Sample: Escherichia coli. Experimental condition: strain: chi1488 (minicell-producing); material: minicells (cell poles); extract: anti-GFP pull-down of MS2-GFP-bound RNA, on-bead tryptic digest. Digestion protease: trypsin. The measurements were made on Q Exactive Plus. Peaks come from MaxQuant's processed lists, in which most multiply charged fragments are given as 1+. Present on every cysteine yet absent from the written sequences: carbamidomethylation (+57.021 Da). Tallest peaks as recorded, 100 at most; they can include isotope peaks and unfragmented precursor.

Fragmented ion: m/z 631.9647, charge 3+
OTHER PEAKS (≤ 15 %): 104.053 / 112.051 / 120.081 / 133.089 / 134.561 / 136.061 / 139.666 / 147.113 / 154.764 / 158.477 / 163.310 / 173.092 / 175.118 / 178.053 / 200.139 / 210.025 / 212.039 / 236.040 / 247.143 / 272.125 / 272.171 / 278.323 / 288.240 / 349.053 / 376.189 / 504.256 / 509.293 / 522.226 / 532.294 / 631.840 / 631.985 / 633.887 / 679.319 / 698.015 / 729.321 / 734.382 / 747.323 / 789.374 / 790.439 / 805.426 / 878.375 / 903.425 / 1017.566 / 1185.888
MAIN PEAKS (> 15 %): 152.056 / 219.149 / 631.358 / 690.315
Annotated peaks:
immonium M	104.053
y1	175.118
y5	504.256
y7	690.315
b6-H2O	729.321
b6	747.323
y8	789.374
b7	878.375
y9	903.425
Sequence: M[+15.9949]IQEQTMLNVADNSGAR (confidence 0.85) or something else (confidence 0.15)
Modified residues: oxidation on M1 | Mass error: +0.1 ppm | Share of listed intensity explained: 22% | Cleavages seen: 7 of 16 | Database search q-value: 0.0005 | Source protein: Large ribosomal subunit protein uL14 (rplN, P0ADY5) | Location: 1-17 | Taxon: Escherichia coli | Order taken from the database: M1-T6, A11-D12, N13-A16